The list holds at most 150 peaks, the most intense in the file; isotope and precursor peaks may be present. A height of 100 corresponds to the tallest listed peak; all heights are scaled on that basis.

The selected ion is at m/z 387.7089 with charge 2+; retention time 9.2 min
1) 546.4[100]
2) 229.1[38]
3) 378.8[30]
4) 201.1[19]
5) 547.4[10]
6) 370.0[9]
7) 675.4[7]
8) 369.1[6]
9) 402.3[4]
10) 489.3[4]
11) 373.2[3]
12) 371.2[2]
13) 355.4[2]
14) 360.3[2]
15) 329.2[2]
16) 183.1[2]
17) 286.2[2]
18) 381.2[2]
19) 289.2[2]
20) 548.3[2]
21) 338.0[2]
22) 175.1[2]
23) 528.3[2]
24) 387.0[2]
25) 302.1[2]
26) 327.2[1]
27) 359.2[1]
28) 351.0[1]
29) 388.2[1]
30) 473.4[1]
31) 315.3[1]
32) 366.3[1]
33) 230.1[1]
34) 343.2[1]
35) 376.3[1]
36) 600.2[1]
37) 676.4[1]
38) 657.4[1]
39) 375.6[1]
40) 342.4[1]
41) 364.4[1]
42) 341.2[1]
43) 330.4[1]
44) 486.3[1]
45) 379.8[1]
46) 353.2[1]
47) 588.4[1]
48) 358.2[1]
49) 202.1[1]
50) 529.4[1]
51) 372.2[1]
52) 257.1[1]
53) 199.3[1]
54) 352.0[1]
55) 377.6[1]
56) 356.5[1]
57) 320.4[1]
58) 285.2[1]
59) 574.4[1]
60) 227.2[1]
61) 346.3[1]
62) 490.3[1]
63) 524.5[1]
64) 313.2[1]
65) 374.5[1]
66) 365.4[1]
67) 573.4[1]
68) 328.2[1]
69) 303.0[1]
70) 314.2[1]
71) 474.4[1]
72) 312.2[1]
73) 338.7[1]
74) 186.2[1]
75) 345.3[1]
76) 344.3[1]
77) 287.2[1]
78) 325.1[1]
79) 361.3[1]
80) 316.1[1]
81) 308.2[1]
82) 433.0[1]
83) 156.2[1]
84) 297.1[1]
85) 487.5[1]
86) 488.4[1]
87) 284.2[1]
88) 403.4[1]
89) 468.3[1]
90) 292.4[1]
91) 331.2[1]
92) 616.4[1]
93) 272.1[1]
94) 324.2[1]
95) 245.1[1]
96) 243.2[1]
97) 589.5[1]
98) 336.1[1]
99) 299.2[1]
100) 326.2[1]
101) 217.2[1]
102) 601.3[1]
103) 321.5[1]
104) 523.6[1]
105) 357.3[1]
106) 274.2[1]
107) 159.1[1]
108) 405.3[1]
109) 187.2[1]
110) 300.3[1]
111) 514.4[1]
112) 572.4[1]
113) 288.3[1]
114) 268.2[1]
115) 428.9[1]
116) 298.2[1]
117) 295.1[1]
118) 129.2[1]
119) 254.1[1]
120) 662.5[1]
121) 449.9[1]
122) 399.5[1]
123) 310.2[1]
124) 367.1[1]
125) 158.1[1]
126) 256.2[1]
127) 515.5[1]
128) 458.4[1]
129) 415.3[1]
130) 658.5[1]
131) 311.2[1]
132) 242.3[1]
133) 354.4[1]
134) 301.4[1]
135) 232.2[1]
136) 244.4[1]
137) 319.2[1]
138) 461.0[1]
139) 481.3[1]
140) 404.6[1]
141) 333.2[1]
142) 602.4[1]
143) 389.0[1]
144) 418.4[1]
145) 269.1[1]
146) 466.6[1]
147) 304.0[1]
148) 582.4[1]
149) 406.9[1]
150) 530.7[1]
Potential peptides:
1. VEGSINR [confident, 98%]
PTMs: none; Molecular formula: C31H55N11O12; Monoisotopic mass: 773.4032 Da; Error: +0.1 ppm; Matched intensity: 68%; Cleavages seen: 4 of 6; Neutral mass: 773.403 Da; Stretches of unproven order: I5-R7
Explained peaks: 201.1 a(2); 229.1 b(2); 286.2 b(3); 329.2 y(6)-H2O^2; 373.2 b(4); 378.8 p-H2O^2; 402.3 y(3); 403.4 y(3)+i; 489.3 y(4); 490.3 y(4)+i; 546.4 y(5); 547.4 y(5)+i; 675.4 y(6); 676.4 y(6)+i

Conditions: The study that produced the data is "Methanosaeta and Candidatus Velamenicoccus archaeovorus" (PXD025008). Differential ultracentrifugation (10 000 S and 100 S), protein extraction, SDS-PAGE with 10 slices per lane, in-gel trypsin digestion, C18 ZipTip cleanup, Easy-nLC II nano-HPLC with LTQ Orbitrap Velos MS/MS. Experimental condition: run type: fraction series; organism: Methanosaeta and Candidatus Velamenicoccus archaeovorus (enrichment culture); material: cells; medium: methanogenic medium with limonene as carbon source; extract: 10 000 S pellet (10kS cells); fraction: gel slice 02. The protease here was trypsin. Acquisition details: instrument LTQ Orbitrap Velos, fragmentation CID. Expect fragment mass errors of up to 0.5 m/z.